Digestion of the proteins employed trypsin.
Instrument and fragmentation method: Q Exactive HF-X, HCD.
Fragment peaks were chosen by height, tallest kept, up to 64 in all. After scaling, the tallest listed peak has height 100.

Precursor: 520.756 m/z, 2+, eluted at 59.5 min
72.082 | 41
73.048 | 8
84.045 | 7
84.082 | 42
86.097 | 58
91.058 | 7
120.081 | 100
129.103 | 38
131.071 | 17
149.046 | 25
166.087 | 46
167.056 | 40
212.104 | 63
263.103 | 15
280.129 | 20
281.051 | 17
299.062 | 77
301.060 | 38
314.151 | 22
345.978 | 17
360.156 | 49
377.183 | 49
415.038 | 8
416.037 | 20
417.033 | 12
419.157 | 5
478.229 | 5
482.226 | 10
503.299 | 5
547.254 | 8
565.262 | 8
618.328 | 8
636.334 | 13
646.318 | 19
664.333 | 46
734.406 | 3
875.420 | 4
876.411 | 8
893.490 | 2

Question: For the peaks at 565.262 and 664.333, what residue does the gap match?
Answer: The separation is 99.071, consistent with valine (V) at residue mass 99.068.

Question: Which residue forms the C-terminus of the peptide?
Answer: Phenylalanine [F].

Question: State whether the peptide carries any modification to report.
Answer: No, none to report.

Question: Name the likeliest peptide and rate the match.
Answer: KSDFSVPNF
P(correct): 99%
Other possibilities: none

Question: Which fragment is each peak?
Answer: 72.082 -> imm. V, 84.082 -> imm. K-NH3, 120.081 -> imm. F, 166.087 -> y1, 212.104 -> internal PN, 263.103 -> y2-NH3, 280.129 -> y2, 360.156 -> y3-NH3, 377.183 -> y3, 478.229 -> b4, 547.254 -> b5-H2O, 565.262 -> b5, 636.334 -> a6, 646.318 -> b6-H2O, 664.333 -> b6, 875.420 -> b8

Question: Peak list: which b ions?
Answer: b4, b5, b6 and b8.

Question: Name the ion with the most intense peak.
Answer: Ion imm. F is the peak at m/z 120.081: the immonium ion of phenylalanine.